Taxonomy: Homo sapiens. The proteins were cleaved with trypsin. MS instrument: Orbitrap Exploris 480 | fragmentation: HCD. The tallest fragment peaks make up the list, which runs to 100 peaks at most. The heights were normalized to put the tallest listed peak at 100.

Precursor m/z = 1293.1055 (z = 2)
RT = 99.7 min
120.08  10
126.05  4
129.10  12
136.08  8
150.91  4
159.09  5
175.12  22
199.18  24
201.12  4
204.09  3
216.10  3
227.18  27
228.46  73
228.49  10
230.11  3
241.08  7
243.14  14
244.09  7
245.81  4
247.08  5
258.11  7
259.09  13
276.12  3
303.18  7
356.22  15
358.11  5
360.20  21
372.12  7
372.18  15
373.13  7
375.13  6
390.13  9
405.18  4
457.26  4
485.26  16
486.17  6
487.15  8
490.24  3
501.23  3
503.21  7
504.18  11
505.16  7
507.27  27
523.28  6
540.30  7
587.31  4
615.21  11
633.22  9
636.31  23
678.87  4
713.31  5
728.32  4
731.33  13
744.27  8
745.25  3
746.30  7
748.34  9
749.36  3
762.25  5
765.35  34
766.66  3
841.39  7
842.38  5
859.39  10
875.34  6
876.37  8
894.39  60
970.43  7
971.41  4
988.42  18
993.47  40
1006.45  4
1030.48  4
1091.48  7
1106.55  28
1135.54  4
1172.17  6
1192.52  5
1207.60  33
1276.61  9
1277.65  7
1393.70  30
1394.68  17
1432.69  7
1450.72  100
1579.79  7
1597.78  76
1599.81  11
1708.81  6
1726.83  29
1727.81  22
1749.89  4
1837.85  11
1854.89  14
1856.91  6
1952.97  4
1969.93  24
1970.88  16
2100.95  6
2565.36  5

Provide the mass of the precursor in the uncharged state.
In daltons, 2584.196, from (m/z − 1.00728) × 2.

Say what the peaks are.
175.12 y1; 303.18 y2; 360.20 y3; 507.27 y4; 636.31 y5; 765.35 y6; 894.39 y7; 993.47 y8; 1106.55 y9; 1207.60 y10; 1393.70 y12; 1450.72 y13; 1597.78 y14; 1726.83 y15; 1854.89 y16; 1969.93 y17; 2100.95 y18; 227.18 b2; 356.22 b3; 485.26 b4; 731.33 b6; 859.39 b7; 988.42 b8; 1192.52 b10; 490.24 y4-NH3; 1276.61 y11-H2O; 1432.69 y13-H2O; 1579.79 y14-H2O; 1708.81 y15-H2O; 1837.85 y16-NH3; 713.31 b6-H2O; 970.43 b8-H2O; 971.41 b8-NH3; 199.18 a2; 457.26 a4; 216.10 internal DQ-CO; 230.11 internal QE-CO; 241.08 internal EE-H2O; 243.14 internal LE; 244.09 internal DQ; 247.08 internal MD; 258.11 internal QE; 259.09 internal EE; 372.12 internal EEM-H2O; 372.18 internal LEE; 373.13 internal DQE; 375.13 internal MDQ; 390.13 internal EEM; 405.18 internal QEF; 503.21 internal LEEM; 504.18 internal EMDQ; 505.16 internal EEMD; 120.08 immonium F

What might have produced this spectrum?
- LLEEMDQEFGVSTLVEEEFGQR, probability 0.99

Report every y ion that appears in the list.
y1, y2, y3, y4, y5, y6, y7, y8, y9, y10, y12, y13, y14, y15, y16, y17 and y18.

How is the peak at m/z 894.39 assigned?
Ion: y7. m/z: 894.39. Corresponds to the last 7 residues (EEEFGQR), charge 1+.